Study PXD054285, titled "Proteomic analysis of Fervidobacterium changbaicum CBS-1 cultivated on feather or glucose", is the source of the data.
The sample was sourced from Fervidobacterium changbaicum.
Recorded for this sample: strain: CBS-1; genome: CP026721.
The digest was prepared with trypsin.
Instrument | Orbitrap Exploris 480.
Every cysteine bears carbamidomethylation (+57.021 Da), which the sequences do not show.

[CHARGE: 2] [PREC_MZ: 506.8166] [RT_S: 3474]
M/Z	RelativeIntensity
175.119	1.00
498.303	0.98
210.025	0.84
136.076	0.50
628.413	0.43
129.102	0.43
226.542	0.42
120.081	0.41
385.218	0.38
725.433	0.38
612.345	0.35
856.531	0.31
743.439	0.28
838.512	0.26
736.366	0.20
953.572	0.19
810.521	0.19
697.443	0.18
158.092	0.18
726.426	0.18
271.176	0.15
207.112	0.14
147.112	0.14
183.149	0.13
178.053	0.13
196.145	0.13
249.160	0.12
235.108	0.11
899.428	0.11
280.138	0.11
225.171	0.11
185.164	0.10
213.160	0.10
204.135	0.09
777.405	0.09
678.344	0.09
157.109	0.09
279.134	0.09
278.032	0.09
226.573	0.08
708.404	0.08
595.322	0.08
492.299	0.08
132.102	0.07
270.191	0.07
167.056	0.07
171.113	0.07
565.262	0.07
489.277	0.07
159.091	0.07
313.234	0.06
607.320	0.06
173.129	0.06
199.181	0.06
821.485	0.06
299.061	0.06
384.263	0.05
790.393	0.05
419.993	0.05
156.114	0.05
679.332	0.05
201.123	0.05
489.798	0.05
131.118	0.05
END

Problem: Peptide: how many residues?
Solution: The peptide has 8 residues.

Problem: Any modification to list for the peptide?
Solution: No modifications to list.

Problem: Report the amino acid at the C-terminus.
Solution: Arginine, written R.

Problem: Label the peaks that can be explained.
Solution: 175.12: y1, 498.30: b4, 628.41: y5, 385.22: b3, 725.43: b6, 612.35: b5, 856.53: y7, 743.44: y6, 838.51: b7, 810.52: a7, 158.09: y1-NH3, 271.18: y2-NH3, 157.11: y1-H2O, 708.40: b6-NH3, 595.32: b5-NH3, 270.19: b2, 821.49: b7-NH3, 384.26: y3-NH3

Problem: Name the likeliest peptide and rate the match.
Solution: RIDLNILR 99%

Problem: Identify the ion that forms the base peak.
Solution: You are looking at y1 at m/z 175.119, which corresponds to the last residue (R), charge 1+.

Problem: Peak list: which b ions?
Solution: b2, b3, b4, b5, b6 and b7.

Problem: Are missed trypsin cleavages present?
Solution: Missed sites: 1, after R1.